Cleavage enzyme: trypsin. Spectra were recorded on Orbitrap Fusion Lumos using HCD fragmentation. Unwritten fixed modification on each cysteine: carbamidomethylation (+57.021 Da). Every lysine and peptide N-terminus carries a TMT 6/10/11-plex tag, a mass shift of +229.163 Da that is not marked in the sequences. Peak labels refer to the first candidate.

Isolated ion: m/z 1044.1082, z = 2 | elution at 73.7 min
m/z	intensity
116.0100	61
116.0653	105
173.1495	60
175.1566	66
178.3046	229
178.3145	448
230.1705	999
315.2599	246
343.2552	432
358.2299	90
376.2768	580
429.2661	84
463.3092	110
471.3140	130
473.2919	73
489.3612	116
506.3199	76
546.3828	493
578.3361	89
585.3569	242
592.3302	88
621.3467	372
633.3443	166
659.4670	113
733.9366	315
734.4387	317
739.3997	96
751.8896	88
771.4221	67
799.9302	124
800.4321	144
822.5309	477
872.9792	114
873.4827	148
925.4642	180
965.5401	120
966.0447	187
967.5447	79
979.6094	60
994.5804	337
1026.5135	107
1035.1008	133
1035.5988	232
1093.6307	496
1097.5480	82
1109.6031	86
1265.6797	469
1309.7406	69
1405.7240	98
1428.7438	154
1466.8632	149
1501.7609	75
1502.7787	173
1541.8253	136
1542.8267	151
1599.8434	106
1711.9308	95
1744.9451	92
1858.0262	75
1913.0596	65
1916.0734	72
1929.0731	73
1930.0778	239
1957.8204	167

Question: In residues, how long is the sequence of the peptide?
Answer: It has 12 residues.

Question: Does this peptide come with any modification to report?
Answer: No, none to report.

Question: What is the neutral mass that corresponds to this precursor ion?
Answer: The m/z less the proton mass (1.00728), all multiplied by 2, is 2086.202 Da.

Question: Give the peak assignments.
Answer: 376.2768 = y1 +K | 489.3612 = y2 +I | 546.3828 = y3 +G | 659.4670 = y4 +I | 822.5309 = y5 +Y | 994.5804 = y7 +GD | 1109.6031 = y8 +D | 1466.8632 = y9 +K | 733.9366 = y9++ | 1744.9451 = y11 +YD | 872.9792 = y11++ | 343.2552 = b1 +I | 506.3199 = b2 +Y | 621.3467 = b3 +D | 1093.6307 = b5 +KD | 1265.6797 = b7 +GD | 633.3443 = b7++ | 1428.7438 = b8 +Y | 1541.8253 = b9 +I | 771.4221 = b9++ | 799.9302 = b10++ +G | 1711.9308 = b11 +I | 315.2599 = a1 | 1035.1008 = precursor-H2O++ | 1035.5988 = precursor-NH3++ | 473.2919 = DK internal | 230.1705 = intact tag | 734.4387 = y9++ isotope | 800.4321 = b10++ isotope | 873.4827 = y11++ isotope | 1542.8267 = b9 isotope

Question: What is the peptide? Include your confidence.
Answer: IYDKDGDYIGIK (0.99)

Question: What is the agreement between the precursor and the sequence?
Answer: Calculated m/z 1044.1032 implies an error of +4.8 ppm.

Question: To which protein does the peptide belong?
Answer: PLAT domain-containing protein 1 (PLAT1, O65660), residues 53 to 64.

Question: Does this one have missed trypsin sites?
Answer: The sequence shows 1: after K4.

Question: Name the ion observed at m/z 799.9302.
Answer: m/z 799.9302 corresponds to b10++, i.e. the first 10 residues (IYDKDGDYIG), charge 2+.